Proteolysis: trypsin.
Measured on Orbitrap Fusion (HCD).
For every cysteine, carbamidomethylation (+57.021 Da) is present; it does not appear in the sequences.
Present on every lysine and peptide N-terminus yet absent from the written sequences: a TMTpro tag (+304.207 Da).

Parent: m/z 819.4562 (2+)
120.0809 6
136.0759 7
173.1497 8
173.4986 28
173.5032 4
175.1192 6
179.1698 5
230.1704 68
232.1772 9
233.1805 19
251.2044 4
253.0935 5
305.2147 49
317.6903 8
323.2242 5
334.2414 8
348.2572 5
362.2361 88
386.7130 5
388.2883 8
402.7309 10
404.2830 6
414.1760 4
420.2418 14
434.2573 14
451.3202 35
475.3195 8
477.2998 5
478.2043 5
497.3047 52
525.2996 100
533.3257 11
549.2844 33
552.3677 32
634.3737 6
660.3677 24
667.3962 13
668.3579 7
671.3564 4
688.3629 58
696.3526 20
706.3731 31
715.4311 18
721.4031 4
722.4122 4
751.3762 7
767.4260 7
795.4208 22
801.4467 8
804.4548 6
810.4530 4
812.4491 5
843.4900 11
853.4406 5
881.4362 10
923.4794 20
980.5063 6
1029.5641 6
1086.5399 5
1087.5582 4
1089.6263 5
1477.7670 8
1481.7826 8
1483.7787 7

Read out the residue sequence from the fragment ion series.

In neutral form, the 2+ precursor at m/z 819.4562 has a mass of 1636.898 Da.

Take water plus a proton (19.018) as the start and read the y series from the C-terminus:
y1 451.3202: +432.3024 = K(+304.21)
y2 552.3677: +101.0475 = T
y3 715.4311: +163.0634 = Y
y4 843.4900: +128.0589 = Q
y6 1089.6263: +246.1363 = maybe F + V; order not shown
From the final y ion to the whole peptide (MH+): 548.28 = maybe D + E, or M(+15.99) + P, after taking off the terminal +304.21; order not shown

b-ion ladder, read starting at the N-terminus, from a single proton (1.007):
b1 434.2573: +433.2500 = E with the terminal +304.21
b2 549.2844: +115.0271 = D
b3 696.3526: +147.0682 = F
b4 795.4208: +99.0682 = V
b5 923.4794: +128.0586 = Q
b6 1086.5399: +163.0605 = Y
Beyond the last b ion, up to the whole peptide (MH+, less water): 533.35 = maybe K(+304.21) + T; order not shown

For the matched peptide, EDFVQYTK, the calculated mass is 1636.896 Da.

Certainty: 99%
Annotated peaks: {"451.32": "y1", "552.37": "y2", "715.43": "y3", "843.49": "y4", "1089.63": "y6", "434.26": "b1", "549.28": "b2", "696.35": "b3", "795.42": "b4", "923.48": "b5", "1086.54": "b6", "668.36": "a3", "767.43": "a4", "810.45": "precursor-H2O^2", "120.08": "immonium F", "136.08": "immonium Y", "305.21": "intact tag"}